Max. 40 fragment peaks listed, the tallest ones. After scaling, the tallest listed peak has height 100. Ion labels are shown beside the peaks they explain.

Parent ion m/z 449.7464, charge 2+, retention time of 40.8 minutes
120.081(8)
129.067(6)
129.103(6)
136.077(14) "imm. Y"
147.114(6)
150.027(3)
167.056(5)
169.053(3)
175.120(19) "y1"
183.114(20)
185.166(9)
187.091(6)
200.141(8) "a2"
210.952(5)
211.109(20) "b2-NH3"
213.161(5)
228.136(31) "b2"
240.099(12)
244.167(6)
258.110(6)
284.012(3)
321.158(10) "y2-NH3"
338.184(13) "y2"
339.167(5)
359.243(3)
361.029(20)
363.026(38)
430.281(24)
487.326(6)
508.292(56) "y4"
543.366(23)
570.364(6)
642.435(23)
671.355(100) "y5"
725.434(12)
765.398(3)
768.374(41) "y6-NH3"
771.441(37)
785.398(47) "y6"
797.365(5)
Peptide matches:
1. LNYGLYR: 0.99
Modified residues: none
Elemental formula: C42H63N11O11
Error: +8.2 ppm
Explained intensity: 53%
Bond coverage: 5 of 6
Measured neutral mass: 897.478 Da

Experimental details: Origin (species): Homo sapiens. The method of fragmentation was HCD.